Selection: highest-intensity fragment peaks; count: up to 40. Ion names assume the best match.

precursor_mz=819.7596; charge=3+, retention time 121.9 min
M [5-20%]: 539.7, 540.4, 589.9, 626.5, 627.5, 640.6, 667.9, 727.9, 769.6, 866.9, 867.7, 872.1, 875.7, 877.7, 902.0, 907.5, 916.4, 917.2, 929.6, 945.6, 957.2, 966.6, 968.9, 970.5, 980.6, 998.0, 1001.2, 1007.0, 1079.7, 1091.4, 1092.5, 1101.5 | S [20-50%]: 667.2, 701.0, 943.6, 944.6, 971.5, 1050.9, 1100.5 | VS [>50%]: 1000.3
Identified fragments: none made
Proposed sequence: none found
Observed mass: 2456.257 Da

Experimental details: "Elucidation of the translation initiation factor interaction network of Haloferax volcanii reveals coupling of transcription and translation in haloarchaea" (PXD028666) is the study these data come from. Sample source (organism): Haloferax volcanii. Recorded for this sample: material: cytoplasmic extract, nickel affinity eluate; extract: His6-tag co-affinity isolation, tryptic digest. Digestion of the proteins employed trypsin. Mass spectrometer: LTQ Orbitrap Velos. Fragmentation method: CID. Fragments were measured at unit resolution, so match them within 0.5 m/z.